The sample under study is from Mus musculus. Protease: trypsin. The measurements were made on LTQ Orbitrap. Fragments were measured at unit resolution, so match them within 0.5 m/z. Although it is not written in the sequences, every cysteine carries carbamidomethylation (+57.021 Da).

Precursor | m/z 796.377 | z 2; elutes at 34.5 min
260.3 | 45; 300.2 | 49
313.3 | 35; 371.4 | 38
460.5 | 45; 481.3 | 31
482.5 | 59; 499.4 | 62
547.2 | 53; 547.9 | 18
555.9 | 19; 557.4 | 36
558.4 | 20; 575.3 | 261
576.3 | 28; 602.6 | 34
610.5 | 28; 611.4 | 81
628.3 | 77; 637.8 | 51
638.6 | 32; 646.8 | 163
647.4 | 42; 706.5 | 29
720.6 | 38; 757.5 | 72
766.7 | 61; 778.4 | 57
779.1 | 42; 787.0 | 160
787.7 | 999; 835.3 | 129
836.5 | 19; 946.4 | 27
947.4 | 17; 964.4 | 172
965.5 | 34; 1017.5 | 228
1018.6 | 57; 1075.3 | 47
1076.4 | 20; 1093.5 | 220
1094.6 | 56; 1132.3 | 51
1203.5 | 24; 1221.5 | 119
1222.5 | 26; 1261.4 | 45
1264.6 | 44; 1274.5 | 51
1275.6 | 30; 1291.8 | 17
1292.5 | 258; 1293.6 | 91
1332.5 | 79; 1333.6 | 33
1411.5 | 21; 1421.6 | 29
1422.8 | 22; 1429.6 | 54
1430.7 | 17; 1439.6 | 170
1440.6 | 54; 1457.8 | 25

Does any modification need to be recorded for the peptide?
Yes. Reportable: a heavy SILAC label on R1 and a heavy SILAC label on K13.

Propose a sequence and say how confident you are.
R(+6.02)PAEDMEEEQAFK(+6.02)
Posterior probability: 99%

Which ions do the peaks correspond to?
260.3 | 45 b2; 300.2 | 49 y2
313.3 | 35 b3-H2O; 371.4 | 38 none
460.5 | 45 none; 481.3 | 31 y4-H2O
482.5 | 59 none; 499.4 | 62 y4
547.2 | 53 none; 547.9 | 18 none
555.9 | 19 none; 557.4 | 36 b5-H2O
558.4 | 20 none; 575.3 | 261 b5
576.3 | 28 b5 iso1; 602.6 | 34 none
610.5 | 28 none; 611.4 | 81 b10++ or y5-NH3
628.3 | 77 y5; 637.8 | 51 none
638.6 | 32 none; 646.8 | 163 b11++
647.4 | 42 none; 706.5 | 29 none
720.6 | 38 none; 757.5 | 72 y6
766.7 | 61 none; 778.4 | 57 none
779.1 | 42 none; 787.0 | 160 none
787.7 | 999 precursor-H2O++; 835.3 | 129 b7
836.5 | 19 none; 946.4 | 27 b8-H2O
947.4 | 17 none; 964.4 | 172 b8
965.5 | 34 b8 iso1; 1017.5 | 228 y8
1018.6 | 57 y8 iso1; 1075.3 | 47 none
1076.4 | 20 none; 1093.5 | 220 b9
1094.6 | 56 b9 iso1; 1132.3 | 51 none
1203.5 | 24 b10-H2O; 1221.5 | 119 b10
1222.5 | 26 b10 iso1; 1261.4 | 45 y10
1264.6 | 44 a11; 1274.5 | 51 b11-H2O
1275.6 | 30 none; 1291.8 | 17 none
1292.5 | 258 b11; 1293.6 | 91 b11 iso1
1332.5 | 79 y11; 1333.6 | 33 y11 iso1
1411.5 | 21 none; 1421.6 | 29 b12-H2O
1422.8 | 22 b12-H2O iso1; 1429.6 | 54 y12
1430.7 | 17 y12 iso1; 1439.6 | 170 b12
1440.6 | 54 b12 iso1; 1457.8 | 25 none